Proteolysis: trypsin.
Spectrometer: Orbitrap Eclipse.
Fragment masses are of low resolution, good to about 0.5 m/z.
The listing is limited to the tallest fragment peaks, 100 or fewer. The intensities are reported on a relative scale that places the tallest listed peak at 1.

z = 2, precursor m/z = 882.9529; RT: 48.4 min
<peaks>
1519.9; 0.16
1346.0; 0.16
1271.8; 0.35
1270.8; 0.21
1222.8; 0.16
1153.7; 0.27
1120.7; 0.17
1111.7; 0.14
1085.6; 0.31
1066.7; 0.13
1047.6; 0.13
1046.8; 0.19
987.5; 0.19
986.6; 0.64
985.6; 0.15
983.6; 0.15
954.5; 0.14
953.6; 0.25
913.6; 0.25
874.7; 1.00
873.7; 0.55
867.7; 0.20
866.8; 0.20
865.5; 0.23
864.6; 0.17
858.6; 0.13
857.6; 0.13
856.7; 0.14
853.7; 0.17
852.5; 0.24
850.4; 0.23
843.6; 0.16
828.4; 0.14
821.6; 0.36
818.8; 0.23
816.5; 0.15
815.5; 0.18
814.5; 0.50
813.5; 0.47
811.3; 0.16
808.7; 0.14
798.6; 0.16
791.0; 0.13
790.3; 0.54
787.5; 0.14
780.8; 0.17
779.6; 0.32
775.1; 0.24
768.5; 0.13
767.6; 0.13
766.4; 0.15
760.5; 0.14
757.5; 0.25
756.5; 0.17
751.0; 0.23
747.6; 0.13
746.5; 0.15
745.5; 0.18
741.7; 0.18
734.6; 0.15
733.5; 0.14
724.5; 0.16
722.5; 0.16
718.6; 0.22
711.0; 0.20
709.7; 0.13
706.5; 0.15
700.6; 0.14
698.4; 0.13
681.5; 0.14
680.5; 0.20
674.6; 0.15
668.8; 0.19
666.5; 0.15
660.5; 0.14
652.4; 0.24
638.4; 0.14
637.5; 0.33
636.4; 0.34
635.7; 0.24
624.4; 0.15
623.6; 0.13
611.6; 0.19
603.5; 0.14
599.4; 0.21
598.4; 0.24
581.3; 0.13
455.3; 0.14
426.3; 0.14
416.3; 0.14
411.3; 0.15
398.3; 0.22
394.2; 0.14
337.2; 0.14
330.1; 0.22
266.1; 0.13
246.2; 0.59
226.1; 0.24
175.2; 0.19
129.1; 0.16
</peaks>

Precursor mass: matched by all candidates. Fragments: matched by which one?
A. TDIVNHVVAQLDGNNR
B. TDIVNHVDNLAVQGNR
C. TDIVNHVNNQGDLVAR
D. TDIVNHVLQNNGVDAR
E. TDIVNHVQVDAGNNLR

D, sequence TDIVNHVLQNNGVDAR.

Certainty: 99%
Marked peaks:
* 986.6 = y9
* 246.2 = y2
* 779.6 = b7
* 1085.6 = y10
* 652.4 = a6
* 775.1 = y14^2+
* 718.6 = y13^2+
* 330.1 = b3
* 680.5 = b6
* 987.5 = y9 13C
* 175.2 = y1
* 745.5 = y7
* 1222.8 = y11
* 1519.9 = b14
* 411.3 = b4-H2O